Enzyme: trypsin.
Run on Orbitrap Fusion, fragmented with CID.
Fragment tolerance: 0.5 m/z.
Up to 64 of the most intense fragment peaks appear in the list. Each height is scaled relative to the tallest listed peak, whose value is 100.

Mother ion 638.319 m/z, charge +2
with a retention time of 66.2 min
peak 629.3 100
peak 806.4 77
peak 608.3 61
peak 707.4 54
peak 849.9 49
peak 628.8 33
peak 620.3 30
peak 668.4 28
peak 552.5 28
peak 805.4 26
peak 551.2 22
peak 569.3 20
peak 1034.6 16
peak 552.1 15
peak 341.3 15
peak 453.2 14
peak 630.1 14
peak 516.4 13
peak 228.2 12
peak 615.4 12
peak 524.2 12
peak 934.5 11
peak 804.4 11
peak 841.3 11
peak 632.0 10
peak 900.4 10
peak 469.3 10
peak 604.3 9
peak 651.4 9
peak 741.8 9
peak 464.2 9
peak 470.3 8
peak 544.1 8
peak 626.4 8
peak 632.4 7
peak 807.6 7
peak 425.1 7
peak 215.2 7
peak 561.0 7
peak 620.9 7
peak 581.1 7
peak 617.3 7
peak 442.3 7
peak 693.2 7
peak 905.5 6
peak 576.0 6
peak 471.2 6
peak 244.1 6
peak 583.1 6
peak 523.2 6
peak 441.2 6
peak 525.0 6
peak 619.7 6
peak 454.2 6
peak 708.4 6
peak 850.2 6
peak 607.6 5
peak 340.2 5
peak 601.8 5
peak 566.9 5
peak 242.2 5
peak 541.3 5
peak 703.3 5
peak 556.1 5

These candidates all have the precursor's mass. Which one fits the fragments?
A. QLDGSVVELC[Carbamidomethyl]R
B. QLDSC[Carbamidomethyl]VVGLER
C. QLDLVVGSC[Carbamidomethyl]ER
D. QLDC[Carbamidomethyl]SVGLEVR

Chosen: C (QLDLVVGSC[Carbamidomethyl]ER). Matched b and y ion counts: 2 for A, 4 for B, 10 for C and 5 for D.

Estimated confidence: 0.99
Matched peaks:
242.2  b2
340.2  b3-NH3
442.3  a4
453.2  b4-NH3
454.2  b4-NH3 iso1
464.2  y3
470.3  b4
541.3  a5
551.2  y4
569.3  b5
608.3  y5
629.3  precursor-H2O 2+
651.4  b6-NH3
668.4  b6
707.4  y6
806.4  y7
807.6  y7 iso1
1034.6  y9